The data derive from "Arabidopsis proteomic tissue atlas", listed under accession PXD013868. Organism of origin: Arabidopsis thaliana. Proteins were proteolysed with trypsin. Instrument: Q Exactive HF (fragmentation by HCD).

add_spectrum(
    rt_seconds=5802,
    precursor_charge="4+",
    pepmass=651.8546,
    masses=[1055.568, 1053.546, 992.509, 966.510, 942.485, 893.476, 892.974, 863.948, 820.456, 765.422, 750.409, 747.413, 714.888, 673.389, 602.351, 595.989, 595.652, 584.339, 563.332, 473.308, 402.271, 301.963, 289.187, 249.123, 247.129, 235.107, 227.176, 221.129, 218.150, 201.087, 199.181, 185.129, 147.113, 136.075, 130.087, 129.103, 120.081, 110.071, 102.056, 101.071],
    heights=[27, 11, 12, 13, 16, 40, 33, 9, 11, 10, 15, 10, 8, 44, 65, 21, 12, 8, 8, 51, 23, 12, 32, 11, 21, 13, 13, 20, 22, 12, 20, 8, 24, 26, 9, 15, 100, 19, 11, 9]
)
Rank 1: LLQHATTIYLHHAIGDFAEALAAK, probability 99%
Formula: C120H186N32O33
Intensity explained: 84%
Bonds covered: 15 of 23
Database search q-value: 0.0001
Precursor neutral mass: 2603.389 Da
Order taken from the database: Q3-A5, Y9-H12, G15-D16
Ions assigned: 147.113 = y1; 218.150 = y2; 289.187 = y3; 402.271 = y4; 473.308 = y5; 602.351 = y6; 673.389 = y7; 820.456 = y8; 992.509 = y10; 863.948 = y16²⁺; 227.176 = b2; 563.332 = b5; 765.422 = b7; 714.888 = b12²⁺; 750.409 = b13²⁺; 892.974 = b16²⁺; 595.652 = b16³⁺; 966.510 = b17²⁺; 129.103 = y1-H2O; 130.087 = y1-NH3; 584.339 = y6-H2O; 747.413 = b7-H2O; 199.181 = a2; 185.129 = AI internal; 201.087 = AE internal; 101.071 = Imm-Q; 102.056 = Imm-E; 110.071 = Imm-H; 120.081 = Imm-F; 136.075 = Imm-Y; 595.989 = b16³⁺ 13C; 893.476 = b16²⁺ 13C